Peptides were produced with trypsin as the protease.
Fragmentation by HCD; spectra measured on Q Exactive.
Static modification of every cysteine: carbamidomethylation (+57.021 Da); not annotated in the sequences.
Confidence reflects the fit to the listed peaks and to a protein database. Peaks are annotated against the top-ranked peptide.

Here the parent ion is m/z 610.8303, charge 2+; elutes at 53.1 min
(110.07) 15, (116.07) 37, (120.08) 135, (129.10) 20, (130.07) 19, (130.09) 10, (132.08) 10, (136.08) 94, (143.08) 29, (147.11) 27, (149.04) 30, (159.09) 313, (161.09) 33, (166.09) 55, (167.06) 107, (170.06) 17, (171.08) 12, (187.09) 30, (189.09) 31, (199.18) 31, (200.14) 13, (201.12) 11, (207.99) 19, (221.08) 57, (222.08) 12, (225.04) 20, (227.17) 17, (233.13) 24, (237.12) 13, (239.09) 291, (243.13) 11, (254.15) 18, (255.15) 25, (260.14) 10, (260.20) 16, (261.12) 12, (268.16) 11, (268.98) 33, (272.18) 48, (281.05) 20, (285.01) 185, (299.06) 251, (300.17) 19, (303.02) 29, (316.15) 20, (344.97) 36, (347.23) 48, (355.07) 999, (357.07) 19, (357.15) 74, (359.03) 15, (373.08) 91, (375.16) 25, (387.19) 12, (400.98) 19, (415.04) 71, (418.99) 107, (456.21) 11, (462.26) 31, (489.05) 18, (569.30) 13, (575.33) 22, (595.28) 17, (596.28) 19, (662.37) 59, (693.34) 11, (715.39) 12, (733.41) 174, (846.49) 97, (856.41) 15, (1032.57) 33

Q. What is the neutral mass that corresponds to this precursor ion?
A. A neutral mass of 1219.646 Da follows from (m/z − 1.00728) × 2.

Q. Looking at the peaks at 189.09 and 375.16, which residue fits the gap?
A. They sit 186.07 apart, and that matches tryptophan (W) (residue mass 186.08).

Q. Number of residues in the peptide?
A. The peptide is 11 residues long.

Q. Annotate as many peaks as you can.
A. 129.10 y1-H2O; 130.09 y1-NH3; 147.11 y1; 159.09 imm. W; 161.09 a2; 171.08 b2-H2O; 189.09 b2; 260.20 y2; 316.15 int(SLD); 347.23 y3; 357.15 b3-H2O; 375.16 b3; 387.19 int(ASLD); 462.26 y4; 575.33 y5; 662.37 y6; 715.39 y7-H2O; 733.41 y7; 846.49 y8; 856.41 b8-H2O; 1032.57 y9

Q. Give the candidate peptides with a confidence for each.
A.
#1 STWLASLDSLK (confident, 99%)

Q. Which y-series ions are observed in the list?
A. y1, y2, y3, y4, y5, y6, y7, y8 and y9.